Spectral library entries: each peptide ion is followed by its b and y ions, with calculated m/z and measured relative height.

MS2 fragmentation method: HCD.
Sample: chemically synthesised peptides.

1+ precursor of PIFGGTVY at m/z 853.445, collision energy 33
211.1441(100%) (b2);
358.2125(46%) (b3);
573.3031(40%) (b6);
672.3715(26%) (b7);
472.2554(20%) (b5);
415.2340(18%) (b4);
643.3086(12%) (y6);
281.1496(9%) (y2);
182.0812(2%) (y1)

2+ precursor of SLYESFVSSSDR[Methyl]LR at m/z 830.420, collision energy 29
458.3198(100%) (y3);
584.3094(85%) (y10(2+));
175.1190(53%) (y1);
730.3624(42%) (y12(2+));
364.1867(27%) (b3);
201.1234(26%) (b2);
834.4428(20%) (y7);
1485.7220(20%) (b13);
648.8307(9%) (y11(2+));
1296.6543(9%) (y11);
288.2030(8%) (y2);
727.3297(8%) (b6);
826.3981(7%) (b7);
747.4108(6%) (y6);
933.5112(6%) (y8)

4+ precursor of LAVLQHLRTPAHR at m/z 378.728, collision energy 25
614.8547(100%) (y10(2+));
558.3127(60%) (y9(2+));
443.2617(42%) (y11(3+));
466.9407(39%) (y12(3+));
494.2834(36%) (y8(2+));
410.2389(28%) (y10(3+));
185.1284(9%) (b2);
425.7539(9%) (y7(2+));
175.1190(8%) (y1);
664.3889(5%) (y11(2+));
369.2119(4%) (y6(2+));
480.2677(4%) (y4);
372.5442(3%) (y9(3+));
581.3154(3%) (y5);
284.1969(2%) (b3);
329.8580(2%) (y8(3+))

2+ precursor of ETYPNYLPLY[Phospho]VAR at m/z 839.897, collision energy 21
643.3207(100%) (y10(2+));
798.3910(51%) (y6);
724.8524(31%) (y11(2+));
1285.6340(21%) (y10);
911.4750(18%) (y7);
881.4039(9%) (b7);
768.3199(6%) (b6);
1074.5383(5%) (y8);
394.1609(4%) (b3);
231.0975(2%) (b2);
1188.5813(2%) (y9)